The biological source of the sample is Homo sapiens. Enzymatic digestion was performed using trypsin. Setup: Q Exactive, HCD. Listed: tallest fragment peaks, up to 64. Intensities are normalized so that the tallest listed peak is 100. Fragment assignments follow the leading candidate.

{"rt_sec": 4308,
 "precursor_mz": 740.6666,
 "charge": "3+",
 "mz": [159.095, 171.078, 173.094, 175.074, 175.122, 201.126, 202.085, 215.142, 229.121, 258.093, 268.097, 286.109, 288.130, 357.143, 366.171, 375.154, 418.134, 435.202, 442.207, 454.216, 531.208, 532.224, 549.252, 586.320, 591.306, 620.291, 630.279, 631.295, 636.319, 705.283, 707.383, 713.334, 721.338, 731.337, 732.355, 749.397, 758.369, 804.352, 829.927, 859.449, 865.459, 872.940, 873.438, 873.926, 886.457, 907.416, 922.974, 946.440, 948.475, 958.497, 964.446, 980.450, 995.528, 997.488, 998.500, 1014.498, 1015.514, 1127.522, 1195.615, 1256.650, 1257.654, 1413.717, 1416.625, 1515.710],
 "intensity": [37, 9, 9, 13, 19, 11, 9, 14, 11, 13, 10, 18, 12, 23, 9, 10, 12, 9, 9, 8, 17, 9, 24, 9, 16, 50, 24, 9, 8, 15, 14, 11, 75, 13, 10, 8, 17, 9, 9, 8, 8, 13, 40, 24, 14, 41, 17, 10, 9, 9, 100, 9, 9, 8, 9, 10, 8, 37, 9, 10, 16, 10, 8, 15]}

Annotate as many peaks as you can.
- y1 +R, 175.122
- y3 +ME, 435.202
- y4 +N, 549.252
- y5 +A, 620.291
- y6 +T, 721.338
- y7 +W, 907.416
- y7++, 454.216
- y8 +G, 964.446
- y9 +Y, 1127.522
- y12 +TST, 1416.625
- y13 +V, 1515.710
- y13++, 758.369
- b2 +SS, 175.074
- b6, 705.283
- b7 +V, 804.352
- y4-NH3, 532.224
- y8-H2O, 946.440
- internal-PC(+57.02)C(+57.02)IV, 630.279
- internal-PC(+57.02)C(+57.02)IVT, 731.337
- imm. W, 159.095

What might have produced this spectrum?
SSPC(+57.02)C(+57.02)IVTSTYGWTANMER
Conf.: very high, 99%

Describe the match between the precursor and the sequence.
We calculate m/z 740.6555, so the error is +15.0 ppm.

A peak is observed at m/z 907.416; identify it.
Peak m/z 907.416 -> y7: the last 7 residues (WTANMER), charge 1+.

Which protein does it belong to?
Heat shock protein HSP 90-beta (HSP90AB1, P08238), residues 586 to 604.

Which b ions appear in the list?
b2, b6 and b7.